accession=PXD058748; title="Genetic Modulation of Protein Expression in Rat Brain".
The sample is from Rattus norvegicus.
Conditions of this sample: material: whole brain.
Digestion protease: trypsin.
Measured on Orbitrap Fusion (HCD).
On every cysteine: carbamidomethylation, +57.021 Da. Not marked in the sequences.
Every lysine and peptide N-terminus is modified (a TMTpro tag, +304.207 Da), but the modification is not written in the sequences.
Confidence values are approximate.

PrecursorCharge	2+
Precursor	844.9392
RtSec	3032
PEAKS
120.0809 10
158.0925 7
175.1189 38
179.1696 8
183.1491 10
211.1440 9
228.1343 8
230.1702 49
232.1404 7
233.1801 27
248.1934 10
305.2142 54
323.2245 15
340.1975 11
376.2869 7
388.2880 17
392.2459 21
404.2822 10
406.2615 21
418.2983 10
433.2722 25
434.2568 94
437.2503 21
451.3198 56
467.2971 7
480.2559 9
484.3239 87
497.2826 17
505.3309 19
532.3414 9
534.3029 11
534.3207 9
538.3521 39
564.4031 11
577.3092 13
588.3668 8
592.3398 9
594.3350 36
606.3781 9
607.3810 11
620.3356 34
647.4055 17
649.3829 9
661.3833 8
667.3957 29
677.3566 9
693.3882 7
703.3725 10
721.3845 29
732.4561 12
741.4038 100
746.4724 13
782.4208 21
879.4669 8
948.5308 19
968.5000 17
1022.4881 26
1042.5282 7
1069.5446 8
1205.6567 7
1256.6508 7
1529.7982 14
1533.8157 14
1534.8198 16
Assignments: [(451.3198, "y1"), (538.3521, "y2"), (667.3957, "y3"), (782.4208, "y4"), (968.5000, "y5"), (1069.5446, "y6"), (434.2568, "b1"), (620.3356, "b2"), (721.3845, "b3"), (1022.4881, "b5"), (649.3829, "y3-H2O"), (703.3725, "b3-H2O"), (406.2615, "a1"), (592.3398, "a2"), (693.3882, "a3"), (305.2142, "intact tag")]
Proposed peptide: EWTWDESK, 0.99
Elemental formula: C65[13C]14H115N13[15N]4O23 | Calculated monoisotopic mass: 1687.8703 Da | Precursor error: -3.8 ppm | Explained intensity: 36% | Backbone bonds with an ion: 7 of 7 | Residues the ladder does not order: none
Probable second peptide in the scan: QTLVSDFPPPAGR [z=2] - y1 175.1189, y2 232.1404, y5 497.2826, b2 534.3207, y6 594.3350, b3 647.4055, y7 741.4038, b4 746.4724, b6 948.5308, y10 1042.5282